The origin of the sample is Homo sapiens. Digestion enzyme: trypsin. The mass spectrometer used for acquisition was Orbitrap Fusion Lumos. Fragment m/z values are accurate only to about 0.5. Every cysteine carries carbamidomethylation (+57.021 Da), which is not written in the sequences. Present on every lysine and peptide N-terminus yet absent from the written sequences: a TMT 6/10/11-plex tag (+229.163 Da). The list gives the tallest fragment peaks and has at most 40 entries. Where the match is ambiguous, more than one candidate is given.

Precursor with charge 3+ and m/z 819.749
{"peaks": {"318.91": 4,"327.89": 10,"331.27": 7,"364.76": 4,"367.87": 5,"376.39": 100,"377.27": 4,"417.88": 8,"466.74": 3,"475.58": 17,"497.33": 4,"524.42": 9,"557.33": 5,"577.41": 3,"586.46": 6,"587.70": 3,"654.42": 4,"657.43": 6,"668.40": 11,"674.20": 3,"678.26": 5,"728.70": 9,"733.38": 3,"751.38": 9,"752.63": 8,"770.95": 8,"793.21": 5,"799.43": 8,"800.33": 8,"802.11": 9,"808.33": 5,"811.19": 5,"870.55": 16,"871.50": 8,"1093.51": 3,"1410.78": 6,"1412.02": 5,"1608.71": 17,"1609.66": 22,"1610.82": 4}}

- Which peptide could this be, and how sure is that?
  SAVVAAAAPASVADDT[Phospho]PPPERR
Posterior probability: 99%
Close rivals: none

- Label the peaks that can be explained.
  y5^2+ = 327.89, y2 = 331.27, b6^2+ = 364.76, y6^2+ = 376.39, y7-H3PO4^2+ = 417.88, y7^2+ = 466.74, y8-H3PO4^2+ or b9-H2O^2+ = 475.58, y8^2+ = 524.42, y4 = 557.33, y16^3+ = 577.41, b4 = 586.46, y5 = 654.42, b5 = 657.43, y6-H2O = 733.38, y6 = 751.38, b7 = 799.43, b8 = 870.55, b8 iso1 = 871.50, b21-H3PO4^2+ = 1093.51, b14 = 1410.78

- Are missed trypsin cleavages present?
  Number missed: 1, directly after R21.

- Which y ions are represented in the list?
  y2, y4, y5, y6, y7, y8 and y16.

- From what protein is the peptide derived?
  CXXC-type zinc finger protein 5 (CXXC5, Q7LFL8), residues 38 to 59.